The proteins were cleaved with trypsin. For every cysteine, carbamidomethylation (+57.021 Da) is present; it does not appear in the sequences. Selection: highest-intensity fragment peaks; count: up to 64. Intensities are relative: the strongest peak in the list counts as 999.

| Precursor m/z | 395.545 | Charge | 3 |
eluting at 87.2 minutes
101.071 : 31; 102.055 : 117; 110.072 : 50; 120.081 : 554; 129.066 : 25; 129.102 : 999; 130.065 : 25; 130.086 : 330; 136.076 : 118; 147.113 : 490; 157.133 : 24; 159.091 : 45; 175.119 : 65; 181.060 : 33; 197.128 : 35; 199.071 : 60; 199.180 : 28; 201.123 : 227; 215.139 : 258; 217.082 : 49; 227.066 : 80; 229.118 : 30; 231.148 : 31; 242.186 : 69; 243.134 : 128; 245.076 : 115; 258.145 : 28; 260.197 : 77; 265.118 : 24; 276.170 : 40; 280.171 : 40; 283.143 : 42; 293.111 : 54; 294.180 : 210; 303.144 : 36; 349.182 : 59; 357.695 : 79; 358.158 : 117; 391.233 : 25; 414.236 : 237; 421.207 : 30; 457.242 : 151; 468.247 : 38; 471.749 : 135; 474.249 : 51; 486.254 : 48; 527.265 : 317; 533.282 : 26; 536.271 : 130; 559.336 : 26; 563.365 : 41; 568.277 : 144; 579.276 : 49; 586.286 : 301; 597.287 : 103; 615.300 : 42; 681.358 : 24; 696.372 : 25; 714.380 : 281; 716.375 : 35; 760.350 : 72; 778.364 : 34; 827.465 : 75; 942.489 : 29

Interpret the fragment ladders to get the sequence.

The precursor m/z of 395.545 at charge 3+ translates to a neutral mass of 1183.613 Da.

y series from the C-terminal end, starting value H2O + H+ (19.018):
y1 147.113: +128.095 = K
y2 294.180: +147.067 = F
y3 457.242: +163.062 = Y
y4 586.286: +129.044 = E
y5 714.380: +128.094 = K
y6 827.465: +113.085 = L/I
y7 942.489: +115.024 = D
Taking the last y ion from MH+ leaves 242.13 = perhaps E + L/I, or K + N (order unknown)

For the b series, read from the N-terminus and start from a proton (1.007):
b2 243.134: +242.127 = perhaps E + L/I, or K + N (order unknown)
b3 358.158: +115.024 = D

So far the sequence reads [gap 242.127]DLKEYFK, with masses in place of the unread parts. L = Leu or Ile.

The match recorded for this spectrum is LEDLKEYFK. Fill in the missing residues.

LE accounts for the 242.127 gap (calc. 242.127).
Calculated mass 1183.612 Da; observed 1183.613 Da.

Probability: 99%
Annotation: 129.102 is y1-H2O | 120.081 is imm F | 147.113 is y1 | 130.086 is y1-NH3 | 527.265 is y8-H2O^2+ | 586.286 is y4 | 714.380 is y5 | 215.139 is a2 | 414.236 is y6^2+ | 201.123 is int(DL-CO) | 294.180 is y2 | 457.242 is y3 | 568.277 is y4-H2O | 471.749 is y7^2+ | 536.271 is y8^2+ | 243.134 is b2 | 136.076 is imm Y | 358.158 is b3 | 102.055 is imm E | 245.076 is int(ED) | 227.066 is int(ED-H2O) | 357.695 is y5^2+ | 827.465 is y6 | 242.186 is int(LK) | 349.182 is y5-NH3^2+ | 293.111 is int(EY) | 217.082 is int(ED-CO) | 486.254 is int(EDLK) | 276.170 is y2-H2O | 421.207 is int(KEY) | 229.118 is int(DL) | 942.489 is y7 | 258.145 is int(KE) | 696.372 is y5-H2O | 265.118 is int(EY-CO)